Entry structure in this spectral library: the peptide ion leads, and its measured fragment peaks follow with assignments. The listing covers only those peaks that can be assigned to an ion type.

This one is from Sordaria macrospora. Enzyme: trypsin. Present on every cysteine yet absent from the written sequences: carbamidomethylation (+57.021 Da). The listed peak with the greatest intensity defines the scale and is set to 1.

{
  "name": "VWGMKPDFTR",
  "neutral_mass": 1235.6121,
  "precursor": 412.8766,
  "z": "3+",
  "ms2": [[104.053,0.020,"imm. M"],[159.091,0.131,"imm. W"],[175.119,0.047,"y_1"],[244.107,0.074,"int WG"],[258.160,0.097,"a_2"],[260.142,0.034,"int MK"],[276.168,0.013,"y_2"],[286.155,0.034,"b_2"],[318.160,0.022,"y_5++"],[373.695,0.014,"y_6-NH3++"],[375.147,0.011,"int WGM"],[423.234,0.191,"y_3"],[538.260,0.052,"y_4"],[560.767,0.026,"y_9-NH3++"],[618.284,0.020,"y_5-NH3"],[635.314,1.000,"y_5"],[763.407,0.171,"y_6"],[894.440,0.033,"y_7"],[951.463,0.186,"y_8"],[1120.527,0.019,"y_9-NH3"],[1137.548,0.108,"y_9"]]
}
Probability correct: 0.99

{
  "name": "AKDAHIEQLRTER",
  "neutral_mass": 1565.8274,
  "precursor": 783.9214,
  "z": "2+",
  "ms2": [[110.070,0.206,"imm. H"],[175.119,0.300,"y_1"],[405.211,0.037,"y_3"],[523.261,0.071,"b_5"],[626.843,1.000,"y_10++"],[636.352,0.057,"b_6"],[675.848,0.066,"y_11-NH3++"],[684.362,0.050,"y_11++"],[765.392,0.057,"b_7"],[775.409,0.247,"parent-NH3++"],[802.462,0.040,"y_6"],[914.482,0.068,"y_7-NH3"],[1027.557,0.086,"y_8-NH3"],[1392.729,0.287,"b_12"]]
}
Probability correct: 0.99

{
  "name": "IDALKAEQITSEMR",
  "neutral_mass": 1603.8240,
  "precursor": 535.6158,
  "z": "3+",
  "ms2": [[158.092,0.044,"y_1-NH3"],[159.076,0.028,"int DA-CO"],[175.119,0.184,"y_1"],[187.071,0.077,"int DA"],[201.123,0.373,"a_2"],[229.118,0.368,"b_2"],[242.185,0.092,"int LK"],[289.132,0.051,"y_2-NH3"],[300.155,0.174,"b_3"],[306.159,0.315,"y_2"],[313.221,0.036,"int ALK"],[329.144,0.041,"int AEQ"],[384.258,0.050,"int ALKA"],[435.197,0.078,"y_3"],[457.238,0.058,"int KAEQ"],[522.233,0.425,"y_4"],[605.270,0.038,"y_5-H2O"],[623.281,1.000,"y_5"],[653.344,0.032,"y_11++"],[688.860,0.070,"y_12++"],[736.363,0.347,"y_6"],[847.394,0.047,"y_7-NH3"],[864.427,0.223,"y_7"],[869.471,0.238,"b_8"],[993.465,0.402,"y_8"],[1064.503,0.648,"y_9"],[1192.591,0.388,"y_10"],[1491.739,0.240,"y_13"]]
}
Probability correct: 0.99

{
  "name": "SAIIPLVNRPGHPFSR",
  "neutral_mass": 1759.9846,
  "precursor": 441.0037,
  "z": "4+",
  "ms2": [[131.082,0.479,"a_2"],[157.133,0.035,"int AI-CO"],[159.076,0.202,"b_2"],[175.119,0.054,"y_1"],[183.149,0.320,"int IP-CO"],[185.128,0.034,"int AI"],[185.164,0.056,"int LV-CO"],[199.180,0.248,"int II-CO"],[211.144,0.170,"int IP"],[213.159,0.016,"int LV"],[227.175,0.045,"int II"],[262.151,0.028,"y_2"],[272.160,0.134,"b_3"],[310.209,0.010,"int PLV"],[370.217,0.012,"int VNR"],[409.218,0.046,"y_3"],[436.746,0.016,"parent-NH3++++"],[489.244,0.016,"y_4-NH3"],[506.272,0.324,"y_4"],[575.302,0.017,"y_10-NH3++"],[631.845,0.020,"y_11-NH3++"],[797.403,0.092,"y_7"],[1067.548,0.118,"y_9"],[1166.616,0.665,"y_10"],[1279.701,0.645,"y_11"],[1359.728,0.067,"y_12-NH3"],[1376.754,1.000,"y_12"]]
}
Probability correct: 0.99